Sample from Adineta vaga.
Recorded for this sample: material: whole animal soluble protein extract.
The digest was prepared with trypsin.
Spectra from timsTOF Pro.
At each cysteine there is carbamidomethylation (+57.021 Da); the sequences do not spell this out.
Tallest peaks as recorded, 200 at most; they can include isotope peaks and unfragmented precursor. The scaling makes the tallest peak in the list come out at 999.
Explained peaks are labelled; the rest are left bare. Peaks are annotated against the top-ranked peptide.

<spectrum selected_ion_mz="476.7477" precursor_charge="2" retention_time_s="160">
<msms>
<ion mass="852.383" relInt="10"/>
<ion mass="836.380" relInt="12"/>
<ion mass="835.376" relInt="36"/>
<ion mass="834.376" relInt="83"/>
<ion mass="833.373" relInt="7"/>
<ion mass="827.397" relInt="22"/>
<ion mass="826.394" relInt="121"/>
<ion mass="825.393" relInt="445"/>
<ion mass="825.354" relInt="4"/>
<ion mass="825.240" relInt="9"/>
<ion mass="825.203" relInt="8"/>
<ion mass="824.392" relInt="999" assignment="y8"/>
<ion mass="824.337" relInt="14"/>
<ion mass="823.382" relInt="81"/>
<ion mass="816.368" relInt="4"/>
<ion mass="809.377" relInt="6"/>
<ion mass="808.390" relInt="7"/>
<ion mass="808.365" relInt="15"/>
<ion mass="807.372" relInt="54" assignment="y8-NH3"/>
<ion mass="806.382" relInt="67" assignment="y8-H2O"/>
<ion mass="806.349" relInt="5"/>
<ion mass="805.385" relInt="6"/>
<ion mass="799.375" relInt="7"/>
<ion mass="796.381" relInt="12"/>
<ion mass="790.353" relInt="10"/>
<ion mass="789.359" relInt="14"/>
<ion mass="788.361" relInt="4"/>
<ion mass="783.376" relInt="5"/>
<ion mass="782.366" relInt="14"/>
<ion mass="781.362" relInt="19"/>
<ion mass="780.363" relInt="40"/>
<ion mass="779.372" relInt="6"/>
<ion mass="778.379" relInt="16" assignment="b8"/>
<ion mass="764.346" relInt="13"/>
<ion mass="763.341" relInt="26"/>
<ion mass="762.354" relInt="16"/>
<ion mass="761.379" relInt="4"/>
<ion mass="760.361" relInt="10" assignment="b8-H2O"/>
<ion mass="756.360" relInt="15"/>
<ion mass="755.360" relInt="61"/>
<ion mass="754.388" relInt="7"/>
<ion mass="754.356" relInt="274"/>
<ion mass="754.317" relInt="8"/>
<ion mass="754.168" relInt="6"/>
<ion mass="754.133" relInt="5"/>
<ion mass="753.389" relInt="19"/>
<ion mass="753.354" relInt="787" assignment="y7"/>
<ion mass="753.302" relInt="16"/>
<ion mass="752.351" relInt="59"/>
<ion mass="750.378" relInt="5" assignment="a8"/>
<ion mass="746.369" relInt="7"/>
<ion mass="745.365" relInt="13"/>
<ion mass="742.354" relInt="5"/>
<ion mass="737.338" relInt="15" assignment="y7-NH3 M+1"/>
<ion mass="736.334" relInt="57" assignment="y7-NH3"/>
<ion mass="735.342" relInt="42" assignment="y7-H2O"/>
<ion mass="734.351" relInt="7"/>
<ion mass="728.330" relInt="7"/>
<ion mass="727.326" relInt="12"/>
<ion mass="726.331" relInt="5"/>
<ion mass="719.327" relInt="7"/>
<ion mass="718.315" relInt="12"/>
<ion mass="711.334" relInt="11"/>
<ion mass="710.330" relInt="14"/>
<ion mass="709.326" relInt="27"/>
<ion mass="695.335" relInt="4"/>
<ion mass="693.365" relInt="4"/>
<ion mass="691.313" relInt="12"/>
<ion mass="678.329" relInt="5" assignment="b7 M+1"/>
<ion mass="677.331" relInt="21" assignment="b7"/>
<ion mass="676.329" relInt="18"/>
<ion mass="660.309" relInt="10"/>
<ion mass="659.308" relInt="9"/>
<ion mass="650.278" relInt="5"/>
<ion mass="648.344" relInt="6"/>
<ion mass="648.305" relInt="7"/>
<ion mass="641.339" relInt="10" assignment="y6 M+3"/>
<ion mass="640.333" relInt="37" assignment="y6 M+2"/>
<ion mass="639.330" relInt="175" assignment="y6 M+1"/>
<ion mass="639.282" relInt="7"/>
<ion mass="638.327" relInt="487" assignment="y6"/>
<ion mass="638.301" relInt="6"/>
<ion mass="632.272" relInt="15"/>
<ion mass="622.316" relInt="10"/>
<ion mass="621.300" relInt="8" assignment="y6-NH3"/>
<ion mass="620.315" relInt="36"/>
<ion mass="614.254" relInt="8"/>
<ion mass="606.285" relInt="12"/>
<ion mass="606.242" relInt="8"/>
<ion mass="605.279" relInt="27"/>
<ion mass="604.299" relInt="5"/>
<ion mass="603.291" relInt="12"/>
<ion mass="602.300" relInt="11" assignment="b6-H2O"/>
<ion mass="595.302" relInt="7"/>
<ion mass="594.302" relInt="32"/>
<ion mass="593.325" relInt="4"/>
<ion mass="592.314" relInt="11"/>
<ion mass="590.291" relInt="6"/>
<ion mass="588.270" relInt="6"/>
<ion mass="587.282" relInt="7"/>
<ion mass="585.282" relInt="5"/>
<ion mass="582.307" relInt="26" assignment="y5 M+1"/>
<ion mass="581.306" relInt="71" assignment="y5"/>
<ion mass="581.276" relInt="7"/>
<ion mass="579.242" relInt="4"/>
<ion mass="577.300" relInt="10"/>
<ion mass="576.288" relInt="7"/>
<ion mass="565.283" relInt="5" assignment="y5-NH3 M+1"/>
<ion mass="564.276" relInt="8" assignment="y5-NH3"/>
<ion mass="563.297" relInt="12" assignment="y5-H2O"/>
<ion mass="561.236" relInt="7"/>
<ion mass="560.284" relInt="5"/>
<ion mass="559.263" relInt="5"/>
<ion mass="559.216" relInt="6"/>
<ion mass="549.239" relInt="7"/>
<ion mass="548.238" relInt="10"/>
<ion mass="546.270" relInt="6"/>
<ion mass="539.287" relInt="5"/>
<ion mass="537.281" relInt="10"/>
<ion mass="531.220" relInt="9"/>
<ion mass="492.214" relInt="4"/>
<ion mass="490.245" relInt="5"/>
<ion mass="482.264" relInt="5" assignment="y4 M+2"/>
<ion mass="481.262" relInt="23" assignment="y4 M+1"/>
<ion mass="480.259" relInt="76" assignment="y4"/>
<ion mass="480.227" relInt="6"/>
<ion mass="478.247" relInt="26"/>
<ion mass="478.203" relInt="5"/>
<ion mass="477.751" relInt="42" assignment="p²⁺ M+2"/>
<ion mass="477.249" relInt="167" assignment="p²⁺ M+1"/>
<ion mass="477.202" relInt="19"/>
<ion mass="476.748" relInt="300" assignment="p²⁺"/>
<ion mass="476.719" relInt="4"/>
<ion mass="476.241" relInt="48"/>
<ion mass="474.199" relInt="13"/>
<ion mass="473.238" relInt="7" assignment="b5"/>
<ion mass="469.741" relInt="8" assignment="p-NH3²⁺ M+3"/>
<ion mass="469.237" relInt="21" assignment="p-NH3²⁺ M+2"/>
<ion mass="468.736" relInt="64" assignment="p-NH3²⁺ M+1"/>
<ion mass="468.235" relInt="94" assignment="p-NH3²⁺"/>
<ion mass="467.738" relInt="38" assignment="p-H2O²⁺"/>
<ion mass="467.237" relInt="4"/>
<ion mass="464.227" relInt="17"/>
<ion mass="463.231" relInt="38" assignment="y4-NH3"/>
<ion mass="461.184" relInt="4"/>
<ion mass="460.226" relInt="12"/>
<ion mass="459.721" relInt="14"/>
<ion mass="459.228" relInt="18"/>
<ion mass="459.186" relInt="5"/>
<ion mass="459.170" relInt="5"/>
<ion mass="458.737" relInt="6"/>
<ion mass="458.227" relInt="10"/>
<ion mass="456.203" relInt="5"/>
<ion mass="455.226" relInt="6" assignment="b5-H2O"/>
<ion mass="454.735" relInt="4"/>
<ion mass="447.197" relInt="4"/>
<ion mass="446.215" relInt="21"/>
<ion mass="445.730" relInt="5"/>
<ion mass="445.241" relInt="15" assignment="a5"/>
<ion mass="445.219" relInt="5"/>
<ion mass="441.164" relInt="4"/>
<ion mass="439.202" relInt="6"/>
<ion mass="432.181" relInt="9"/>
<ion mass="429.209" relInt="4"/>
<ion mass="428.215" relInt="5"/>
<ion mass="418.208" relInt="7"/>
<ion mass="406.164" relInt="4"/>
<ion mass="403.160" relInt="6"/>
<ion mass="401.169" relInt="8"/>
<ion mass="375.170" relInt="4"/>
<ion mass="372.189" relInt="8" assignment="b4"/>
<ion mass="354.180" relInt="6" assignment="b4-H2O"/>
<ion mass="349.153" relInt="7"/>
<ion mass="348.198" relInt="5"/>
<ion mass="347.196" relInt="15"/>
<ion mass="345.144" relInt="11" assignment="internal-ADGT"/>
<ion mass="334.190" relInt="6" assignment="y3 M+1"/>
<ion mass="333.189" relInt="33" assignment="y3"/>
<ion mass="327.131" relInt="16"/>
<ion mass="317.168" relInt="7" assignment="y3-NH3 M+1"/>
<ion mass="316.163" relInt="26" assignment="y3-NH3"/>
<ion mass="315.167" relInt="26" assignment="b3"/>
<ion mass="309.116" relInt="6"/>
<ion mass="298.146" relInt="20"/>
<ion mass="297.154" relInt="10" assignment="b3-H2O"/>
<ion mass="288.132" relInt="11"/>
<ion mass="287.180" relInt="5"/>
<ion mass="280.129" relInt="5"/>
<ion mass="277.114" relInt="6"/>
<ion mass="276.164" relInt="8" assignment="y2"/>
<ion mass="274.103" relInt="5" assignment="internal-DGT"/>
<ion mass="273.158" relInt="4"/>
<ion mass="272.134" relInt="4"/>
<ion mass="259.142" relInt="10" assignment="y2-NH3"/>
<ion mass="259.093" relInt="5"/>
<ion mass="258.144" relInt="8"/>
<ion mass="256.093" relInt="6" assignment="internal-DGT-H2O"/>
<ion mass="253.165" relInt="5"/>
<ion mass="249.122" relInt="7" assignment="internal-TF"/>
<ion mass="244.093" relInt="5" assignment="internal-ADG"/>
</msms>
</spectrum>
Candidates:
* KADGTFGTR [0.99]
Modified residues: none
Elemental formula: C40H65N13O14
Theoretical neutral mass: 951.4774 Da
Mass error: +3.6 ppm
Intensity explained: 61%
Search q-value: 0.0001